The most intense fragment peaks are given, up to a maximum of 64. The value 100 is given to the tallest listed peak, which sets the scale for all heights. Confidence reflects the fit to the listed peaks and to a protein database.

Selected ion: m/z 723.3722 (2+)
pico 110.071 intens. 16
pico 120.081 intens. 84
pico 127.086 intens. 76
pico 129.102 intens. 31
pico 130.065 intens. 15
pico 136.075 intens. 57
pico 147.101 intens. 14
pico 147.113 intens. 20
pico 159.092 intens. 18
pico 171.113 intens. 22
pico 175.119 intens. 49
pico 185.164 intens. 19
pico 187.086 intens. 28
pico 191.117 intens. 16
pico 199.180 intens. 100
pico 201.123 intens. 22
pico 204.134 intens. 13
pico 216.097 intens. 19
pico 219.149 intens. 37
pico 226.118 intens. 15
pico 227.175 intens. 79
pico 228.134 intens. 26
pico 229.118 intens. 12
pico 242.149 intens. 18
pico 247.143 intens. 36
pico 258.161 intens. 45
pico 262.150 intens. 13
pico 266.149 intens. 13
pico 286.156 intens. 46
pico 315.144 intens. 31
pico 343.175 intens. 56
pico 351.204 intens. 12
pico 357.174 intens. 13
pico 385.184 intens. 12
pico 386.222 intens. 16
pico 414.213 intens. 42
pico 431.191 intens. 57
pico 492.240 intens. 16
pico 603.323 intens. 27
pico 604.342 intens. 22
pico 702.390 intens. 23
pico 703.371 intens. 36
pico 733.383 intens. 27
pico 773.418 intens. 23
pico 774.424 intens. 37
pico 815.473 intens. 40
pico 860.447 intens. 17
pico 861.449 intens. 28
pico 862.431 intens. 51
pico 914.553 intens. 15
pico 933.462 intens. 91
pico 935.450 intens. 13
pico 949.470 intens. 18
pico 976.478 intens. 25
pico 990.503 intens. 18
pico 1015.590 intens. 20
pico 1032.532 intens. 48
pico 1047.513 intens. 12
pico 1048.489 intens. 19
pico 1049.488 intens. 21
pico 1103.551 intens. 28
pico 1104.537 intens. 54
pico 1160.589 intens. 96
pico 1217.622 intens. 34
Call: VWGAVAEETASAVR [secure, 99%]
Modifications: none | Elemental formula: C63H100N18O21 | Monoisotopic mass: 1444.7310 Da | Mass error: -0.8 ppm | Cleavages seen: 8 of 13 | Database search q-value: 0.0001 | Precursor neutral mass: 1444.730 Da | Order not fixed by the main ion series: V1-W2, T9-V13
Fragment matches: 175.119 -> y1; 604.342 -> y6; 733.383 -> y7; 862.431 -> y8; 933.462 -> y9; 1032.532 -> y10; 1160.589 -> y12; 286.156 -> b2; 343.175 -> b3; 414.213 -> b4; 258.161 -> a2; 228.134 -> GAV internal; 242.149 -> AVA internal; 315.144 -> WGA internal; 159.092 -> imm(W)

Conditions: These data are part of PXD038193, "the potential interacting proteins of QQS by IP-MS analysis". The sample under study is from Arabidopsis thaliana. Sample details: material: anthers; time: flower stage 12-15; genotype: QQS overexpression (35S:QQS-GFP); extract: anti-GFP immunoprecipitation. The protease here was trypsin. Peptides were fragmented with HCD and the spectra were recorded on LTQ.